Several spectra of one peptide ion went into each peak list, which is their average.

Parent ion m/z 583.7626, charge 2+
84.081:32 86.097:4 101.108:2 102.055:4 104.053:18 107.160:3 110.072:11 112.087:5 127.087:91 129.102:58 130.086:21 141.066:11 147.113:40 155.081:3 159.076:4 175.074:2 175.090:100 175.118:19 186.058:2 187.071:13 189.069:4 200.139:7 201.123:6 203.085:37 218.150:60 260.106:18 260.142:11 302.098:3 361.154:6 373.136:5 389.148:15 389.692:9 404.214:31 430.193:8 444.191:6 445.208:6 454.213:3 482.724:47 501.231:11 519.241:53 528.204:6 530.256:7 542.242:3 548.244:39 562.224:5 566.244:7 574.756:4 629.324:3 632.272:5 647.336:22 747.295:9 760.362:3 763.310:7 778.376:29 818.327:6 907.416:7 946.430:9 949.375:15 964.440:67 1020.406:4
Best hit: AMGEMKN(deam)GEAK
ID confidence: 99%
Modified residues: deamidation on N7
Bond coverage: 9 of 10
From protein: Pole-localizer protein TmaR (tmaR, P0A8M6)
Residues: 99-109
Species: Escherichia coli
Assignments: y1 = 147.11, y2 = 218.15, y4 = 404.21, y5 = 519.24, y6 = 647.34, y7 = 778.38, y7^2+ = 389.69, y8 = 907.42, y8^2+ = 454.21, y9 = 964.44, y9^2+ = 482.72, y10^2+ = 548.24, b2 = 203.09, b3 = 260.11, b4 = 389.15, b7 = 763.31, b9 = 949.38, b10 = 1020.41, y1-18 = 129.10, y1-17 = 130.09, y2-18 = 200.14, y2-17 = 201.12, y5-18 = 501.23, y6-18 = 629.32, y7-18 = 760.36, y8-18^2+ = 445.21, y9-18 = 946.43, a2 = 175.09, a4 = 361.15, precursor-18^2+ = 574.76, GE-28 internal = 159.08, GE internal = 187.07, MG internal = 189.07, MK internal = 260.14, N(deam)GE internal = 302.10, N(deam)GEA internal = 373.14, KN(deam)GE internal = 430.19, imm. K-17 = 84.08, imm. K = 101.11, imm. E = 102.06, imm. M = 104.05

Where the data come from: The sample material stems from Escherichia coli. Peptide fragmentation: HCD.